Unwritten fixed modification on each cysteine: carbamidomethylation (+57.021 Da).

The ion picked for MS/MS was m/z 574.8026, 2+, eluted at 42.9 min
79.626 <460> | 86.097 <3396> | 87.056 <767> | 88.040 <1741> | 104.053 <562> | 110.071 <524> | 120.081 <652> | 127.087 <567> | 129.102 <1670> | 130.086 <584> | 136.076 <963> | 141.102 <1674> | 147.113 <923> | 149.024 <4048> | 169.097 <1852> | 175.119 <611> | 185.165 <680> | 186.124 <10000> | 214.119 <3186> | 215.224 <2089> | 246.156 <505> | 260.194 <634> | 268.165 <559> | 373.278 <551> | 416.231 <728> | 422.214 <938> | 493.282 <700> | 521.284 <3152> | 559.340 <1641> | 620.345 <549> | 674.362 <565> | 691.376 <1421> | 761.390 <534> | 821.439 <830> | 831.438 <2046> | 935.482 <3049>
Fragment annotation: 186.12: a2; 86.10: L/I immonium; 214.12: b2; 935.48: y8; 88.04: D immonium; 129.10: y1-18; 559.34: y5; 147.11: y1; 821.44: y7; 87.06: a1; 120.08: F immonium; 260.19: y2; 130.09: y1-17; 674.36: y6; 373.28: y3
Call: NVNFDGEILK
Confidence: secure, 99%
Other contenders: n/a
Modifications: none | Theoretical neutral mass: 1147.5873 Da | Explained intensity: 55% | Cleavages seen: 7 of 9 | Order taken from the database: N1-V2, G6-E7

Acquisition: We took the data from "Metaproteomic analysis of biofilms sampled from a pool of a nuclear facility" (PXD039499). Biofilms were scraped from the walls of a nuclear facility storage pool at four locations. Each sample was analysed once by metaproteomics to identify taxa and compare the functions of the two main genera. Experimental condition: organism: biofilm bacterial community (Sphingomonas, Caulobacter, Acidovorax); material: biofilm scraped from pool wall; setting: storage pool for radioactive materials in a nuclear facility. Digestion protease: trypsin. The instrument in this experiment was Q Exactive HF.